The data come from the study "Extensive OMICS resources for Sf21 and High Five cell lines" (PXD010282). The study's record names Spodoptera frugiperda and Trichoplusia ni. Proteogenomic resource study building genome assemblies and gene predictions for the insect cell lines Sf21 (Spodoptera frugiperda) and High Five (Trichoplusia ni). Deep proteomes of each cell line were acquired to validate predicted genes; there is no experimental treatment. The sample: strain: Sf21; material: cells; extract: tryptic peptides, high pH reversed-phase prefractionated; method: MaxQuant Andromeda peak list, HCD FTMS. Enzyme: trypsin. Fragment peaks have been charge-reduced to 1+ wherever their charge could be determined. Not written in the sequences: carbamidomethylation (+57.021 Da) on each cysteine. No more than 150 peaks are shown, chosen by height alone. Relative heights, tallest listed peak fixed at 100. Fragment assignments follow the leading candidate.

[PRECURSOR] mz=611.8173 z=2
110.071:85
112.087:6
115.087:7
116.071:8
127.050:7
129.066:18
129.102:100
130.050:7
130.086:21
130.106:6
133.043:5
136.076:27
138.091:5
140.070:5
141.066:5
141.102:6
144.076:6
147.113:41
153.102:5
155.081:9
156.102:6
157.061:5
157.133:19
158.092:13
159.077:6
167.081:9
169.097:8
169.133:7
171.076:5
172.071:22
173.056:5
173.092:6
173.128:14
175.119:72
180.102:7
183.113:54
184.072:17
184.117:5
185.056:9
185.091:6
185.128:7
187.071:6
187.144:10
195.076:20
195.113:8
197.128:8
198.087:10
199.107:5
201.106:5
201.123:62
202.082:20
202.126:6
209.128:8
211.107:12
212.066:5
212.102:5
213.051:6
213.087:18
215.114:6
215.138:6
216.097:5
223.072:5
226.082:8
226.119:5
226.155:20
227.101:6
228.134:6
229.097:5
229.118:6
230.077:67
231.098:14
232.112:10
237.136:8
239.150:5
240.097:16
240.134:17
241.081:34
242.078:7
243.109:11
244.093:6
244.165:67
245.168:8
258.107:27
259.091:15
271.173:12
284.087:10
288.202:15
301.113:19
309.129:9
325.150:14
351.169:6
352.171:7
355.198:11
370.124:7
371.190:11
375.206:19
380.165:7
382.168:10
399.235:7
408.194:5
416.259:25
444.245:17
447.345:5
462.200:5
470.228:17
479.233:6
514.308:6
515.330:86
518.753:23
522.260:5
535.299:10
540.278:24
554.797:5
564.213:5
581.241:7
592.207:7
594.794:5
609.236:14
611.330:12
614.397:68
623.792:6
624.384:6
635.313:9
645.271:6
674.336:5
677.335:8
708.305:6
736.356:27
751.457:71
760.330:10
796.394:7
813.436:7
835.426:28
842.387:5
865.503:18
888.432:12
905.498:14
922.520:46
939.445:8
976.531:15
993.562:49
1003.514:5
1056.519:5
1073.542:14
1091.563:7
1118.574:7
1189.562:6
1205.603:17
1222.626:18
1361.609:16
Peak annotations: 175.119 y1 +R, 288.202 y2 +I, 416.259 y3 +Q, 515.330 y4 +V, 614.397 y5 +V, 751.457 y6 +H, 865.503 y7 +N, 922.520 y8 +G, 993.562 y9 +A, 554.797 y10++ +D, 230.077 b2 +ND, 301.113 b3 +A, 609.236 b6 +GNH, 708.305 b7 +V, 158.092 y1-NH3, 271.173 y2-NH3, 399.235 y3-NH3, 905.498 y8-NH3, 976.531 y9-NH3, 1091.563 y10-NH3, 212.066 b2-H2O, 213.051 b2-NH3, 284.087 b3-NH3, 592.207 b6-NH3, 202.082 a2, 581.241 a6, 1222.626 p, 243.109 internal AGN, 244.093 internal DAG, 309.129 internal GNH, 380.165 internal AGNH, 110.071 immonium H, 112.087 immonium R-NH3
Peptide: NDAGNHVVQIR
Estimated confidence: 99%
Other candidates: none found
Monoisotopic mass: 1221.6214 Da | Precursor neutral mass: 1221.620 Da | Residues the ladder does not order: none